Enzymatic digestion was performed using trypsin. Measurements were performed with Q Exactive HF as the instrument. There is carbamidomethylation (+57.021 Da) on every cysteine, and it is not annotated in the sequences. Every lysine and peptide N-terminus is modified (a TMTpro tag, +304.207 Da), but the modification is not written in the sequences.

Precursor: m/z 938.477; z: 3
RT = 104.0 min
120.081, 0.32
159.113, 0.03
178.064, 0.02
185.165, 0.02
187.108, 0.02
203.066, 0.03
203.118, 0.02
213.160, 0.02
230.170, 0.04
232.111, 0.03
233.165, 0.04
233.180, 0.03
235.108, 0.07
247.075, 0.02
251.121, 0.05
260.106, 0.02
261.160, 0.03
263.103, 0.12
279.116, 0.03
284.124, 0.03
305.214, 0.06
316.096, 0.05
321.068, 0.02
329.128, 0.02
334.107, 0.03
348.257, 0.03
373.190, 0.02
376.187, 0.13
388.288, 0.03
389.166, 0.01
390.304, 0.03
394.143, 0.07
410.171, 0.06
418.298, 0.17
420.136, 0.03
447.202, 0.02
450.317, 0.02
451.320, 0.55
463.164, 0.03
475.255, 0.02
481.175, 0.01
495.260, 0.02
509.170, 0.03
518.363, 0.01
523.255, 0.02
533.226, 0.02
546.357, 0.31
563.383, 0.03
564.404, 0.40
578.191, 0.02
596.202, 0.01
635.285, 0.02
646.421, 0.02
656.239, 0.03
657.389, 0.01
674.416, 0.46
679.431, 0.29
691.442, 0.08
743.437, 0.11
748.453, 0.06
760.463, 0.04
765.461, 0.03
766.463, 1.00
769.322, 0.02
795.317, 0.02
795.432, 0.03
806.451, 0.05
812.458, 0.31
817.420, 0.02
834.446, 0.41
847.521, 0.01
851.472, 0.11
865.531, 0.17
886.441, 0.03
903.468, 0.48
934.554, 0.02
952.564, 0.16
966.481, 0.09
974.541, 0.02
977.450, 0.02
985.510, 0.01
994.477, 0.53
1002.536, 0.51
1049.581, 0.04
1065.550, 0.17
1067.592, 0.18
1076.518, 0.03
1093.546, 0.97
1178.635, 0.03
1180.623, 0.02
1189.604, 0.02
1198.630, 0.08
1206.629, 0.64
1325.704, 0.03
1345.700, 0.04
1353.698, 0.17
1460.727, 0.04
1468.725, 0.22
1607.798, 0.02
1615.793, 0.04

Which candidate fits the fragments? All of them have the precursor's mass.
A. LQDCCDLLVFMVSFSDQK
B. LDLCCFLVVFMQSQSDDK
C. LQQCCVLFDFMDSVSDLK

LQQCCVLFDFMDSVSDLK (C). Per candidate, the matched b and y ions number 3 for A, 6 for B and 21 for C.

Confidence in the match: very high, 99%
Marked peaks: 120.081 imm. F, 159.113 internal-SV-CO, 185.165 internal-VL-CO, 187.108 internal-SV, 203.066 internal-DS, 213.160 internal-VL, 232.111 internal-CV-CO, 233.165 internal-LF-CO, 235.108 internal-FD-CO, 247.075 internal-MD, 251.121 internal-FM-CO, 260.106 internal-CV, 261.160 internal-LF, 263.103 internal-FD, 279.116 internal-FM, 305.214 tag ion, 316.096 internal-MDS-H2O, 321.068 internal-CC, 334.107 internal-MDS, 373.190 internal-CVL, 376.187 internal-LFD, 389.166 internal-DSVS, 390.304 a1, 394.143 internal-DFM, 410.171 internal-FDF, 418.298 b1, 420.136 internal-CCV, 451.320 y1, 475.255 internal-VLFD, 481.175 internal-FMDS, 509.170 internal-DFMD, 518.363 a2, 523.255 internal-LFDF, 546.357 b2, 564.404 y2, 646.421 a3, 657.389 b3-NH3, 674.416 b3, 679.431 y3, 748.453 y4-H2O, 766.463 y4, 806.451 a4, 817.420 b4-NH3, 834.446 b4, 847.521 y5-H2O, 865.531 y5, 934.554 y6-H2O, 952.564 y6, 966.481 a5, 977.450 b5-NH3, 994.477 b5, 1049.581 y7-H2O, 1065.550 a6, 1067.592 y7, 1076.518 b6-NH3, 1093.546 b6, 1178.635 a7, 1180.623 y8-H2O, 1189.604 b7-NH3, 1198.630 y8, 1206.629 b7, 1325.704 a8, 1345.700 y9, 1353.698 b8, 1460.727 y10, 1468.725 b9, 1607.798 y11, 1615.793 b10